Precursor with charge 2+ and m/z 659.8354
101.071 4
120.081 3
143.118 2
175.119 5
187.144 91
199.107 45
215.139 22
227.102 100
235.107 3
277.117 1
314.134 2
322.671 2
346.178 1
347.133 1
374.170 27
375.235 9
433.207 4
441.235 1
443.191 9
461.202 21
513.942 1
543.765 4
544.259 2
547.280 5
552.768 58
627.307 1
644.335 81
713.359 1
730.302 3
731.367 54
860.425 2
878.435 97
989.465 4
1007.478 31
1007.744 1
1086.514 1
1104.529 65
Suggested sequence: TLPEFSPGDTVR
Reliability: 0.99
Theoretical neutral mass: 1317.6565 Da | Backbone bonds with an ion: 8 of 11 | Observed mass: 1317.656 Da | Residues the ladder does not order: T1-L2, G8-D9, T10-V11
Assignments:
101.071 4 unassigned
120.081 3 imm. F
143.118 2 unassigned
175.119 5 y1
187.144 91 a2
199.107 45 int(PE-CO)
215.139 22 b2
227.102 100 int(PE)
235.107 3 int(FS)
277.117 1 int(EF)
314.134 2 unassigned
322.671 2 y6^2+
346.178 1 unassigned
347.133 1 unassigned
374.170 27 int(PEF)
375.235 9 y3
433.207 4 unassigned
441.235 1 b4
443.191 9 unassigned
461.202 21 int(PEFS)
513.942 1 unassigned
543.765 4 y10-H2O^2+
544.259 2 y10-NH3^2+
547.280 5 y5
552.768 58 y10^2+
627.307 1 y6-NH3
644.335 81 y6
713.359 1 y7-H2O
730.302 3 unassigned
731.367 54 y7
860.425 2 y8-H2O
878.435 97 y8
989.465 4 y9-H2O
1007.478 31 y9
1007.744 1 unassigned
1086.514 1 y10-H2O
1104.529 65 y10

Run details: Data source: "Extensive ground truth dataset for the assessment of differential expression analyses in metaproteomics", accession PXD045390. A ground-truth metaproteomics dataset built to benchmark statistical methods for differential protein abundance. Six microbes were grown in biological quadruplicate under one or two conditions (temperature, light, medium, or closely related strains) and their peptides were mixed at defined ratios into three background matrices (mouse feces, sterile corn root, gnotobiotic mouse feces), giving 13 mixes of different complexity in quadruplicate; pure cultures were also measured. Peptides were produced with trypsin as the protease. Tandem mass spectra were obtained on Orbitrap Exploris 480 by means of HCD fragmentation.